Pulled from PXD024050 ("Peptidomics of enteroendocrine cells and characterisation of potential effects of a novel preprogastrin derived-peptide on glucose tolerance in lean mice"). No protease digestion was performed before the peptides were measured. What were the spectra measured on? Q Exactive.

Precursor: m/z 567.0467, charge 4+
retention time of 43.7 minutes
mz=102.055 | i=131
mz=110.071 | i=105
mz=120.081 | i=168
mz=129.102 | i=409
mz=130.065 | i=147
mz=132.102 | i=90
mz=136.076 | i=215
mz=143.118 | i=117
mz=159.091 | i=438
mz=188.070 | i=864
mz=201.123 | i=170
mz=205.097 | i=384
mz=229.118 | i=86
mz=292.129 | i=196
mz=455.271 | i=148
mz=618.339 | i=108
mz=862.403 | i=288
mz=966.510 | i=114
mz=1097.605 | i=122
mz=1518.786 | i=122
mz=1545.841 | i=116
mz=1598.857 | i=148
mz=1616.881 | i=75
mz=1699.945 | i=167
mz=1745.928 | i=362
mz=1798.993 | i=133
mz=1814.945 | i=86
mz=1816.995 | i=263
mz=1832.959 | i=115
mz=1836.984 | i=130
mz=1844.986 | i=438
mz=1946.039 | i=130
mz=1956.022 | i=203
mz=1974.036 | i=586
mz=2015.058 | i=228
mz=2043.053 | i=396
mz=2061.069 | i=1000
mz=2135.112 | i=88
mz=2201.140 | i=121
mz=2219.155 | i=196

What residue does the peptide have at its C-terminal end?
It is tryptophan (W).

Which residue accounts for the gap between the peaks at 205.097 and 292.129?
Between the peaks lies a gap of 87.032, matching serine (S), for which the residue mass is 87.032.

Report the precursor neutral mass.
It is 2264.158 Da, since (m/z − 1.00728) × 4 gives that value.

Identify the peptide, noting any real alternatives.
- VRAQYEDIARKSKAEVESW, 99%

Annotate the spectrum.
ion	m/z
b18	2061.069
b17	1974.036
immonium W	159.091
b16	1844.986
b18-H2O	2043.053
y1	205.097
b15	1745.928
b7	862.403
a16	1816.995
immonium Y	136.076
b17-H2O	1956.022
y2	292.129
int DI-CO	201.123
b2-NH3^2	120.081
b4	455.271
immonium E	102.055
a17	1946.039
y13	1518.786
b13	1545.841
b5	618.339
int DI	229.118
b14	1616.881